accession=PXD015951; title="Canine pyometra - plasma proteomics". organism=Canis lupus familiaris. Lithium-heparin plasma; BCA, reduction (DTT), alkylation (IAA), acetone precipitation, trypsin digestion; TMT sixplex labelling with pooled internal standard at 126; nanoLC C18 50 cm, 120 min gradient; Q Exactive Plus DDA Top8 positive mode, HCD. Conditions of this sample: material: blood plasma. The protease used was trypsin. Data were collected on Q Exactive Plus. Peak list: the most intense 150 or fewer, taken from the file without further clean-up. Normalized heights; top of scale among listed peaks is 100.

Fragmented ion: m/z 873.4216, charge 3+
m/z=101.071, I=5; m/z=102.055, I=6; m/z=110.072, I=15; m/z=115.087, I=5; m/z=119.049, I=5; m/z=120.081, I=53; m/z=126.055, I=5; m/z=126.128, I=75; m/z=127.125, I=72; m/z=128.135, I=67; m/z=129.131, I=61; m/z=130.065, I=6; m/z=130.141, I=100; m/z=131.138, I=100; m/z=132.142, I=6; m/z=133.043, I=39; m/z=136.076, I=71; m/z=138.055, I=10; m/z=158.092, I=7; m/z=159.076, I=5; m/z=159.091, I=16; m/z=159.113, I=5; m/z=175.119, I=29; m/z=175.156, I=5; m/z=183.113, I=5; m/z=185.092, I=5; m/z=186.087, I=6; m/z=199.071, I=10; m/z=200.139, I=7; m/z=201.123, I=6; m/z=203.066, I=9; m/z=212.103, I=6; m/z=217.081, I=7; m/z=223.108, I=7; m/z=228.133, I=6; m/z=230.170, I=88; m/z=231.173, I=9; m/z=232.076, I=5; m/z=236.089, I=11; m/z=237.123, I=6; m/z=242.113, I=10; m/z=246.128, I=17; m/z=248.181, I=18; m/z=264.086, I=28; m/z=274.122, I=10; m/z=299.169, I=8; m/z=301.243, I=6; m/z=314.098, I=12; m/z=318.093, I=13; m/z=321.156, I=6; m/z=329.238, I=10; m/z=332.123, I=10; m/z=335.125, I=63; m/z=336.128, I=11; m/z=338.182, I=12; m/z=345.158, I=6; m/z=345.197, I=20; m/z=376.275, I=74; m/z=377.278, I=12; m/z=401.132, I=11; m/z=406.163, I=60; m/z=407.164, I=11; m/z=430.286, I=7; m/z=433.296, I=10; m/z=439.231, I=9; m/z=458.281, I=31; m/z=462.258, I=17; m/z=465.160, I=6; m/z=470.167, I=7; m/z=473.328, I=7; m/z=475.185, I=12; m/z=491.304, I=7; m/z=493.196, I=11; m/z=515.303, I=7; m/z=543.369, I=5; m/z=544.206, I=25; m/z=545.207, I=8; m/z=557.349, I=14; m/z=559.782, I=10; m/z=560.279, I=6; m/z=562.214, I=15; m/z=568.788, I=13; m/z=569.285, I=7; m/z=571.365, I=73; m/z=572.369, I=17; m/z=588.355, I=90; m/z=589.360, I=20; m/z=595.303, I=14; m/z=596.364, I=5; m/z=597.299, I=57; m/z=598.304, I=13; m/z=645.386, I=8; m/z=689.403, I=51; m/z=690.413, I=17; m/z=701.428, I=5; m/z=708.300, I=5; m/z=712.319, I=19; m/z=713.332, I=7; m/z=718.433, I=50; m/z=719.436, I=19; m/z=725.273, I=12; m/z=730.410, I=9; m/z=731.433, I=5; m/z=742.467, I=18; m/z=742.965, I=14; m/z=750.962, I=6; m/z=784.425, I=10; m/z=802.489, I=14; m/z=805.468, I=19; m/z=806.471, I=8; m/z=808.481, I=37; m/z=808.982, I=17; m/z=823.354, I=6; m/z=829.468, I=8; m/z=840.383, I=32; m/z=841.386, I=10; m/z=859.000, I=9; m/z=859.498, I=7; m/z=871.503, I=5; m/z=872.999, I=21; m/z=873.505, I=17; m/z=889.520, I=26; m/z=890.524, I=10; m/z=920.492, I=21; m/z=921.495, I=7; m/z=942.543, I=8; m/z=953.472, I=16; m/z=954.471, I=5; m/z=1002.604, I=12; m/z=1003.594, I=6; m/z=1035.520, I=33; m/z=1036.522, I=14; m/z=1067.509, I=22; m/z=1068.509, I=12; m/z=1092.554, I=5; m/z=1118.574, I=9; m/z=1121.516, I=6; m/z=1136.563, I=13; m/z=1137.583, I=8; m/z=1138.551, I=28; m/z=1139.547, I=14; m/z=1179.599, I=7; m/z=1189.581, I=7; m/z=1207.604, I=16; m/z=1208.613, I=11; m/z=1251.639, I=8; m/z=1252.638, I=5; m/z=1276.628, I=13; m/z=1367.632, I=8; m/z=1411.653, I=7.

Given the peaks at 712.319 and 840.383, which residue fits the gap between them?
Gap 128.064: glutamine (Q), residue mass 128.059.

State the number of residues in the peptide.
Length: 21 residues.

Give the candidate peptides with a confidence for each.
1. (+229.16)-DLLFSDDTAC(+57.02)LANLQDGTTYR [90%]

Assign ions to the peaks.
imm Q	101.071
imm F	120.081
reporter ion	126.128
reporter ion	127.125
reporter ion	128.135
reporter ion	129.131
reporter ion	130.141
reporter ion	131.138
reporter ion 13C	132.142
imm C(cam)	133.043
imm Y	136.076
y1-NH3+	158.092
y1+	175.119
whole tag	230.170
whole tag 13C	231.173
internal LAN	299.169
internal SDD	318.093
y2-NH3+	321.156
y2+	338.182
internal AC(+57.02)L	345.158
b1+	345.197
a2+	430.286
y3+	439.231
b2+	458.281
internal FSDD	465.160
a3+	543.369
b3+	571.365
b3+ 13C	572.369
y5+	597.299
y5+ 13C	598.304
y6+	712.319
b4+	718.433
b4+ 13C	719.436
b5+	805.468
b5+ 13C	806.471
y7-NH3+	823.354
y7+	840.383
y7+ 13C	841.386
b6+	920.492
b6+ 13C	921.495
y8+	953.472
y8+ 13C	954.471
b7+	1035.520
b7+ 13C	1036.522
y9+	1067.509
y9+ 13C	1068.509
y10-NH3+	1121.516
b8+	1136.563
y10+	1138.551
y10+ 13C	1139.547
b9+	1207.604
b9+ 13C	1208.613
y11+	1251.639
y11+ 13C	1252.638
b10+	1367.632
y12+	1411.653

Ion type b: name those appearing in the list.
b1, b2, b3, b4, b5, b6, b7, b8, b9 and b10.